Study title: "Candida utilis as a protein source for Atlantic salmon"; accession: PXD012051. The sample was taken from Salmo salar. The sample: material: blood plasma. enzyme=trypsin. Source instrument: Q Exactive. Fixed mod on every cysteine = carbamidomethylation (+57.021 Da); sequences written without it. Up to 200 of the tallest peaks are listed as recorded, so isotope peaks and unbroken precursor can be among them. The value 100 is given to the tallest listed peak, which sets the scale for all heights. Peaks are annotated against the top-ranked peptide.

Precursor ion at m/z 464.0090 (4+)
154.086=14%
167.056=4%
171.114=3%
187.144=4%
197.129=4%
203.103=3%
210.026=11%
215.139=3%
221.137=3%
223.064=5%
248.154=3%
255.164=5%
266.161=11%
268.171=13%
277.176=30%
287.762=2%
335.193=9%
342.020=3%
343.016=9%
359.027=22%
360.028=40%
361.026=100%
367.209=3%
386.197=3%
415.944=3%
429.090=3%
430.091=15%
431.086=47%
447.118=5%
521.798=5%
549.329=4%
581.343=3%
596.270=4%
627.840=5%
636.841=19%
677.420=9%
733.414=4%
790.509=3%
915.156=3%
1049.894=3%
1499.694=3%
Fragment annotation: y3 = 335.193, y5 = 549.329, y6 = 677.420, y7 = 790.509, y9++ = 521.798, y11++ = 636.841, b2 = 266.161, b3 = 367.209, b5 = 581.343, y11-H2O++ = 627.840, b2-H2O = 248.154
Best candidate: HKTTITEDHLKTISTK - 0.99
PTMs: none | Formula: C80H137N23O27 | Precursor mass error: +0.8 ppm | Intensity explained: 17% | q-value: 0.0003 | Stretches of unproven order: H1-K2, T4-I5, T6-E7, D8-H9, T12-I13, S14-K16